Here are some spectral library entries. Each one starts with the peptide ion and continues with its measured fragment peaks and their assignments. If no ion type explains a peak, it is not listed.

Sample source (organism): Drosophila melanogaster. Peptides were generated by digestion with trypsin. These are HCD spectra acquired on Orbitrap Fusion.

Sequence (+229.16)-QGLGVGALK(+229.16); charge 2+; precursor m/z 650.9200
228.13 ... 176 <int GLG>
230.17 ... 10000 <tag ion>
285.16 ... 187 <int GVGA>
327.20 ... 118 <int GLGV>
330.23 ... 3125 <a1>
358.23 ... 5292 <b1>
376.28 ... 5629 <y1>
387.25 ... 318 <y6^2>
415.25 ... 3997 <b2>
489.36 ... 2666 <y2>
500.34 ... 2594 <a3>
528.33 ... 3577 <b3>
557.36 ... 161 <a4>
560.40 ... 1482 <y3>
585.36 ... 4436 <b4>
617.42 ... 6043 <y4>
641.92 ... 753 <precursor-H2O^2>
642.41 ... 1422 <precursor-NH3^2>
656.43 ... 1799 <a5>
684.42 ... 3010 <b5>
716.49 ... 1469 <y5>
741.45 ... 2243 <b6>
773.51 ... 4748 <y6>
784.49 ... 812 <a7>
795.46 ... 106 <b7-NH3>
812.48 ... 3026 <b7>
886.59 ... 982 <y7>
897.57 ... 341 <a8>
925.57 ... 1568 <b8>
943.62 ... 3482 <y8>
Estimated probability: 0.99

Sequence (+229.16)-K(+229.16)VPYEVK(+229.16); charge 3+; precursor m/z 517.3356
136.08 ... 3245 <Imm-Y>
230.17 ... 10000 <tag ion>
294.22 ... 5797 <b1^2>
343.75 ... 4462 <b2^2>
376.27 ... 6090 <y1>
390.16 ... 1063 <int PYE>
432.75 ... 380 <y5^2>
473.81 ... 749 <b4^2>
475.34 ... 4042 <y2>
489.23 ... 433 <int VPYE>
538.33 ... 2659 <b5^2>
538.83 ... 3396 <b5^2 iso1>
559.43 ... 693 <a1>
586.37 ... 479 <y3-H2O>
587.43 ... 3211 <b1>
587.86 ... 760 <b6^2>
588.37 ... 1001 <b6^2 iso1>
604.39 ... 3252 <y3>
658.50 ... 748 <a2>
686.49 ... 1525 <b2>
767.45 ... 1883 <y4>
864.50 ... 7894 <y5>
963.57 ... 1070 <y6>
1075.65 ... 749 <b5>
1076.66 ... 970 <b5 iso1>
Estimated probability: 0.99

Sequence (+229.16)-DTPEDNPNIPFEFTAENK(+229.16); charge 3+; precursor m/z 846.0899
120.08 ... 1390 <Imm-F>
184.11 ... 933 <int NP-CO>
212.10 ... 4465 <int NP>
217.13 ... 3267 <int PF-CO>
230.08 ... 402 <int DN>
230.17 ... 7666 <tag ion>
245.13 ... 2339 <int PF>
249.12 ... 450 <int FT>
277.12 ... 725 <int FE>
317.20 ... 292 <a1>
325.19 ... 326 <int PNI>
345.20 ... 1597 <b1>
374.17 ... 2769 <int PFE>
376.27 ... 3613 <y1>
418.25 ... 858 <a2>
446.24 ... 3760 <b2>
456.17 ... 315 <int PEDN>
473.29 ... 312 <y2-NH3>
490.32 ... 3848 <y2>
521.24 ... 504 <int PFEF>
601.35 ... 468 <y3-H2O>
619.36 ... 3469 <y3>
644.34 ... 598 <a4>
667.27 ... 307 <int PEDNPN>
672.34 ... 2155 <b4>
690.40 ... 3235 <y4>
769.36 ... 767 <b5-H2O>
787.36 ... 8726 <b5>
791.44 ... 2681 <y5>
873.41 ... 703 <a6>
883.40 ... 670 <b6-H2O>
884.38 ... 1931 <b6-NH3>
901.41 ... 10000 <b6>
938.51 ... 2235 <y6>
998.46 ... 529 <b7>
1049.54 ... 339 <y7-H2O>
1067.55 ... 1096 <y7>
1084.51 ... 793 <a8>
1094.49 ... 284 <b8-H2O>
1095.48 ... 520 <b8-NH3>
1112.50 ... 4011 <b8>
1197.59 ... 926 <y8-NH3>
1214.62 ... 494 <y8>
1215.62 ... 654 <y8 iso1>
1225.59 ... 984 <b9>
1293.66 ... 402 <y9-H2O>
1294.66 ... 495 <y9-NH3>
1311.67 ... 3774 <y9>
Estimated probability: 0.99

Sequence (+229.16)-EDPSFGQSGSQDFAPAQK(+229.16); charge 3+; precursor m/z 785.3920
120.08 ... 1520 <Imm-F>
141.10 ... 601 <int AP-CO>
145.06 ... 311 <int SG>
169.10 ... 690 <int AP>
186.09 ... 304 <int GQ>
198.09 ... 274 <int QS-H2O>
216.10 ... 391 <int QS>
230.17 ... 3665 <tag ion>
235.11 ... 280 <int SF>
244.09 ... 605 <int QD>
255.11 ... 262 <int GQS-H2O>
263.10 ... 203 <int DF>
273.12 ... 219 <int GQS>
297.15 ... 282 <int PAQ>
331.12 ... 412 <int SQD>
331.22 ... 289 <a1>
336.71 ... 1230 <y4^2>
359.21 ... 773 <b1>
372.23 ... 191 <y5^2>
376.27 ... 3296 <y1>
388.14 ... 308 <int GSQD>
391.16 ... 161 <int QDF>
474.24 ... 5640 <b2>
486.32 ... 173 <y2-H2O>
487.31 ... 642 <y2-NH3>
504.33 ... 2676 <y2>
571.29 ... 279 <b3>
575.37 ... 2498 <y3>
630.33 ... 616 <y10-H2O^2>
640.31 ... 877 <b4-H2O>
658.32 ... 2495 <b4>
672.42 ... 10000 <y4>
743.46 ... 1841 <y5>
777.40 ... 1193 <a5>
805.39 ... 2170 <b5>
862.41 ... 1403 <b6>
890.53 ... 679 <y6>
962.48 ... 780 <a7>
990.47 ... 2086 <b7>
1005.55 ... 494 <y7>
1049.51 ... 280 <a8>
1059.49 ... 237 <b8-H2O>
1077.50 ... 721 <b8>
1116.51 ... 170 <b9-H2O>
1134.52 ... 543 <b9>
1203.54 ... 187 <b10-H2O>
1204.55 ... 211 <b10-H2O iso1>
1221.56 ... 362 <b10>
1464.64 ... 472 <b12>
Estimated probability: 0.99

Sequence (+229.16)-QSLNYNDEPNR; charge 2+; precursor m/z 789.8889
136.08 ... 735 <Imm-Y>
158.09 ... 720 <y1-NH3>
175.12 ... 3556 <y1>
212.10 ... 1426 <int PN>
230.17 ... 7089 <tag ion>
250.12 ... 202 <int NY-CO>
272.13 ... 1886 <y2-NH3>
278.11 ... 428 <int NY>
289.16 ... 246 <y2>
315.17 ... 233 <int SLN>
330.23 ... 2891 <a1>
358.23 ... 4880 <b1>
368.20 ... 545 <y3-H2O>
369.19 ... 4402 <y3-NH3>
386.21 ... 9743 <y3>
393.14 ... 253 <int YND>
417.26 ... 920 <a2>
427.25 ... 478 <b2-H2O>
445.26 ... 3784 <b2>
497.25 ... 2188 <y4-H2O>
498.23 ... 424 <y4-NH3>
507.18 ... 309 <int NYND>
515.26 ... 10000 <y4>
530.35 ... 1272 <a3>
540.33 ... 444 <b3-H2O>
558.34 ... 2554 <b3>
613.26 ... 387 <y5-NH3>
630.28 ... 613 <y5>
644.39 ... 590 <a4>
672.39 ... 4560 <b4>
727.30 ... 602 <y6-NH3>
744.33 ... 624 <y6>
780.88 ... 467 <precursor-H2O^2>
781.37 ... 2035 <precursor-NH3^2>
807.45 ... 885 <a5>
835.45 ... 1618 <b5>
907.39 ... 1071 <y7>
949.49 ... 1270 <b6>
1004.40 ... 767 <y8-NH3>
1021.43 ... 1429 <y8>
1047.49 ... 1257 <b7-NH3>
1064.52 ... 5951 <b7>
1134.51 ... 987 <y9>
1165.57 ... 859 <a8>
1176.53 ... 574 <b8-NH3>
1193.56 ... 2515 <b8>
1204.52 ... 357 <y10-NH3>
1221.55 ... 3118 <y10>
Estimated probability: 0.99

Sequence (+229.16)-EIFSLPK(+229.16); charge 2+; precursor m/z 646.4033
120.08 ... 1078 <Imm-F>
207.11 ... 130 <int FS-CO>
230.17 ... 5708 <tag ion>
235.11 ... 132 <int FS>
330.18 ... 192 <int IFS-H2O>
331.22 ... 1528 <a1>
348.19 ... 195 <int IFS>
359.21 ... 4787 <b1>
376.27 ... 4539 <y1>
444.30 ... 1144 <a2>
472.30 ... 2615 <b2>
473.33 ... 10000 <y2>
586.41 ... 1091 <y3>
591.37 ... 628 <a3>
619.36 ... 2158 <b3>
637.40 ... 358 <precursor-H2O^2>
673.44 ... 1656 <y4>
678.40 ... 533 <a4>
688.38 ... 1144 <b4-H2O>
706.40 ... 4450 <b4>
791.48 ... 1142 <a5>
801.47 ... 1290 <b5-H2O>
819.48 ... 2736 <b5>
820.51 ... 1743 <y5>
933.60 ... 1032 <y6>
Estimated probability: 0.99